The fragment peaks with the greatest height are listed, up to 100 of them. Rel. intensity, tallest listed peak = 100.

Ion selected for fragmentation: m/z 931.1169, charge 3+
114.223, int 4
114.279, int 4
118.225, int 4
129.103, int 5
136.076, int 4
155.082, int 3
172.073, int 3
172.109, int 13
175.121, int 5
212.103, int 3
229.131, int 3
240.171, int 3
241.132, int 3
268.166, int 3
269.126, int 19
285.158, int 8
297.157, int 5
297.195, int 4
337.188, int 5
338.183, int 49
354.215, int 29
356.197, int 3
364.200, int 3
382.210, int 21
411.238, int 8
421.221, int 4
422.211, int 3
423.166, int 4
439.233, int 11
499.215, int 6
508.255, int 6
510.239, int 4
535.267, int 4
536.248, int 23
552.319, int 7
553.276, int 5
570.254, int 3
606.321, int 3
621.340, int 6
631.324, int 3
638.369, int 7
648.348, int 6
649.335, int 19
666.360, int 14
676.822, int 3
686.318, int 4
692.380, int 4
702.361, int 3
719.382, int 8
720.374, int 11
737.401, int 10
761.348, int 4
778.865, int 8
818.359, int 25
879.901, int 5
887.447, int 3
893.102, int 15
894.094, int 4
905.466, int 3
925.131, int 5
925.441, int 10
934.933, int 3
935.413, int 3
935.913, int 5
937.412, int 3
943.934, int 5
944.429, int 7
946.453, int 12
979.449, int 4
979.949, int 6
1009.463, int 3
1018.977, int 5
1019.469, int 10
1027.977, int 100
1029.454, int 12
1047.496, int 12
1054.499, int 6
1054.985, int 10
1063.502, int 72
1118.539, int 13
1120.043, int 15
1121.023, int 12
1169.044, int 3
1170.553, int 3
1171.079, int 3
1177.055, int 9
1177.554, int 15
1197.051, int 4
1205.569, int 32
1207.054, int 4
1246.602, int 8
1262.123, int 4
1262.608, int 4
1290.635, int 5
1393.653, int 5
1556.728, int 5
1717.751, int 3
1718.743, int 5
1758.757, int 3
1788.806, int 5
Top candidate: GGPGLGNIAPAQSDYFQATKGGGHGDYR (prob. 99%)
Modifications: none
Intensity explained: 82%
Bonds covered: 22 of 27
From protein: 2-oxoglutarate ferredoxin oxidoreductase subunit alpha (SAMN02745219_02230, A0A1M6I7F4)
Location: 107-134
Observed mass: 2790.329 Da
Labelled peaks:
m/z 175.121: y1
m/z 338.183: y2
m/z 510.239: y4
m/z 761.348: y7
m/z 818.359: y8
m/z 946.453: y9
m/z 1047.496: y10
m/z 1118.539: y11
m/z 1246.602: y12
m/z 1393.653: y13
m/z 1556.728: y14
m/z 778.865: y14(2+)
m/z 879.901: y16(2+)
m/z 943.934: y17(2+)
m/z 979.449: y18(2+)
m/z 1027.977: y19(2+)
m/z 1063.502: y20(2+)
m/z 1120.043: y21(2+)
m/z 1177.055: y22(2+)
m/z 1205.569: y23(2+)
m/z 1262.123: y24(2+)
m/z 1290.635: y25(2+)
m/z 893.102: y26(3+)
m/z 212.103: b3
m/z 269.126: b4
m/z 382.210: b5
m/z 439.233: b6
m/z 553.276: b7
m/z 666.360: b8
m/z 737.401: b9
m/z 686.318: y6-18
m/z 934.933: y17-18(2+)
m/z 935.413: y17-17(2+)
m/z 1018.977: y19-18(2+)
m/z 1019.469: y19-17(2+)
m/z 1054.499: y20-18(2+)
m/z 1054.985: y20-17(2+)
m/z 1197.051: y23-17(2+)
m/z 364.200: b5-18
m/z 421.221: b6-18
m/z 535.267: b7-18
m/z 536.248: b7-17
m/z 648.348: b8-18
m/z 649.335: b8-17
m/z 719.382: b9-18
m/z 720.374: b9-17
m/z 241.132: a4
m/z 354.215: a5
m/z 411.238: a6
m/z 638.369: a8
m/z 925.441: p-17(3+)
m/z 155.082: int GP
m/z 172.073: int GN
m/z 268.166: int PGL
m/z 285.158: int LGN
m/z 297.157: int PAQ
m/z 356.197: int GNIA
m/z 499.215: int PAQSD
m/z 552.319: int PGLGNI
m/z 136.076: imm. Y
m/z 935.913: y17-17(2+) isotope
m/z 944.429: y17(2+) isotope
m/z 979.949: y18(2+) isotope
m/z 1177.554: y22(2+) isotope

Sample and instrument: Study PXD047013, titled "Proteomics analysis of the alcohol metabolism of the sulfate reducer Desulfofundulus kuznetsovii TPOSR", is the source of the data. The sample material stems from Desulfofundulus sp. TPOSR. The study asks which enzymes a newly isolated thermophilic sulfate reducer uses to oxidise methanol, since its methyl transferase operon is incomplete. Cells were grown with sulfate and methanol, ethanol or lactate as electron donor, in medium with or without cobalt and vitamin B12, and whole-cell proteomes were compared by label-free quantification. Experimental condition: strain: TPOSR (DSM 110707); genome: GCF_011393055.1; material: cells; treatment: lactate (20 mM) as electron donor; time: mid-exponential phase. The peptides come from proteins digested with trypsin. Data were collected with HCD fragmentation on Orbitrap Exploris 480.